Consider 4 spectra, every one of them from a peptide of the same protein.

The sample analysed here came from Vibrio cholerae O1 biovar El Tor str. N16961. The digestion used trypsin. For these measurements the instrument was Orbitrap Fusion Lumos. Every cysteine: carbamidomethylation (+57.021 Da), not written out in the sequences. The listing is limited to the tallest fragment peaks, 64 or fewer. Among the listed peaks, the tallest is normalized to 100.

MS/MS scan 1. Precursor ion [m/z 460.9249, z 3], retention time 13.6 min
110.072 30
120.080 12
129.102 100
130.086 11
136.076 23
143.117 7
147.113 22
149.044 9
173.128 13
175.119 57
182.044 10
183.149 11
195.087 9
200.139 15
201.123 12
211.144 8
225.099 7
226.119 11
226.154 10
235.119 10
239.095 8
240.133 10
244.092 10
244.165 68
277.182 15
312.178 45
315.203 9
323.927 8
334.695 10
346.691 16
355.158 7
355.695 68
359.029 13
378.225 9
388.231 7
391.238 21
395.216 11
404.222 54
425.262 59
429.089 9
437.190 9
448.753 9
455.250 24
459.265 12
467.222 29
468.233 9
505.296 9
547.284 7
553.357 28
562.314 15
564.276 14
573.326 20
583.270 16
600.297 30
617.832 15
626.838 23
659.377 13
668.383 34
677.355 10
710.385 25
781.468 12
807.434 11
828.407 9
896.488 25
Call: KENIDLDKIHR
Chance of being right: 99%
Ions assigned: 425.262 y(3); 175.119 y(1); 312.178 y(2); 668.383 y(5); 600.297 b(5); 110.072 immonium H; 553.357 y(4); 896.488 y(7); 455.250 parent-NH3^3; 626.838 y(10)^2; 391.238 y(6)^2; 583.270 b(5)-NH3; 277.182 y(4)^2; 562.314 y(9)^2; 617.832 y(10)-H2O^2; 781.468 y(6); 240.133 b(2)-H2O; 244.092 internal EN; 334.695 y(5)^2; 828.407 b(7); 505.296 y(8)^2; 448.753 y(7)^2; 355.158 b(3)-NH3

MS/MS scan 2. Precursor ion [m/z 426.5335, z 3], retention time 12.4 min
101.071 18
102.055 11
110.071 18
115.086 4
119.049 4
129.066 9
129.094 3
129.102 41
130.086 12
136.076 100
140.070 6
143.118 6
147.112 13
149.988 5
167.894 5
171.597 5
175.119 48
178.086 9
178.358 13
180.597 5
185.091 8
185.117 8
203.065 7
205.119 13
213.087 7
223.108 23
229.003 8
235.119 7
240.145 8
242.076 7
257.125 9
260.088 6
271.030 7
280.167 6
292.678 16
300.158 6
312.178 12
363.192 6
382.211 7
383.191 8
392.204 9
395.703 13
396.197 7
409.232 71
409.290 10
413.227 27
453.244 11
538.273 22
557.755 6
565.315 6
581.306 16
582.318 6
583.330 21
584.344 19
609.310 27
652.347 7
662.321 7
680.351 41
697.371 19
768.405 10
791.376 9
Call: YSDGSANGLTHR
Chance of being right: 99%
Ions assigned: 136.076 immonium Y; 175.119 y(1); 680.351 y(6)-NH3; 413.227 y(3); 223.108 a(2); 583.330 y(5); 697.371 y(6); 110.071 immonium H; 312.178 y(2); 768.405 y(7); 396.197 y(3)-NH3; 242.076 internal SDG-H2O; 260.088 internal SDG; 565.315 y(5)-H2O; 557.755 y(11)^2

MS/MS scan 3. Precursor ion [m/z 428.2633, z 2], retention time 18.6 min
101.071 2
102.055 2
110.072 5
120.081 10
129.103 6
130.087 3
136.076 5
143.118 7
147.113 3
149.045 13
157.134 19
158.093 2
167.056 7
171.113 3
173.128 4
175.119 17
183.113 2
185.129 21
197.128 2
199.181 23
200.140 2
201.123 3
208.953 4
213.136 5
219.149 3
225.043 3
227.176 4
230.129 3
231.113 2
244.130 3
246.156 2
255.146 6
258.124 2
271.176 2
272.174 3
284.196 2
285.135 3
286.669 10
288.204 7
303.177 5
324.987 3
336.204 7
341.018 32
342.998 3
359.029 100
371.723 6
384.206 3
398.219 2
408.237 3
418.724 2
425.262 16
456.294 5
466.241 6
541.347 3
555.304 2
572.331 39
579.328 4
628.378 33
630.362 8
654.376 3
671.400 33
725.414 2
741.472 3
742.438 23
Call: LAVFHLR
Chance of being right: 99%
Ions assigned: 572.331 y(4); 671.400 y(5); 742.438 y(6); 185.129 b(2); 157.134 a(2); 175.119 y(1); 425.262 y(3); 120.081 immonium F; 286.669 y(4)^2; 143.118 internal AV-CO; 336.204 y(5)^2; 288.204 y(2); 371.723 y(6)^2; 110.072 immonium H; 285.135 internal FH; 654.376 y(5)-NH3; 408.237 y(3)-NH3; 384.206 internal VFH; 171.113 internal AV; 158.093 y(1)-NH3; 555.304 y(4)-NH3; 284.196 b(3); 398.219 internal FHL; 725.414 y(6)-NH3; 271.176 y(2)-NH3

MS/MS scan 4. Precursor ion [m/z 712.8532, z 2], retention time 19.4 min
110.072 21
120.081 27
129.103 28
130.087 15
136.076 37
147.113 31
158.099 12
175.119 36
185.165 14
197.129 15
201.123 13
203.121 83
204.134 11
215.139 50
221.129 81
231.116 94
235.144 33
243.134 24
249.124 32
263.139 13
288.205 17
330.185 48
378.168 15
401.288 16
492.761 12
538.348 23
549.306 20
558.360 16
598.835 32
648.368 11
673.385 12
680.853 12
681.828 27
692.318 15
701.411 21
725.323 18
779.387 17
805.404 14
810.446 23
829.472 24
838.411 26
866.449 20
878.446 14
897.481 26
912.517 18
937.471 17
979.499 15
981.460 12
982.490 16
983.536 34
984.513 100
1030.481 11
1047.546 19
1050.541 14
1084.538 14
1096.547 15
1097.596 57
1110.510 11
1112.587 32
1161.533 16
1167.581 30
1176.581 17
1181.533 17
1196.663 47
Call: TFEAM(ox)QYHLLR
Chance of being right: 99%
Ions assigned: 231.116 b(2)-H2O; 221.129 a(2); 136.076 immonium Y; 175.119 y(1); 249.124 b(2); 1112.587 y(9)-CH4SO; 120.081 immonium F; 829.472 y(6); 538.348 y(4); 110.072 immonium H; 701.411 y(5); 1047.546 y(8); 288.205 y(2); 1176.581 y(9); 401.288 y(3); 378.168 b(3); 680.853 parent-CH4SO^2

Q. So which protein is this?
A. Ribonucleoside-diphosphate reductase (VC_1256, Q9KSK0).

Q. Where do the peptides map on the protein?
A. KENIDLDKIHR (14-24), LAVFHLR (84-90), YSDGSANGLTHR (531-542), TFEAMQYHLLR (543-553).

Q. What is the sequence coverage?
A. 41 of 761 residues (5%).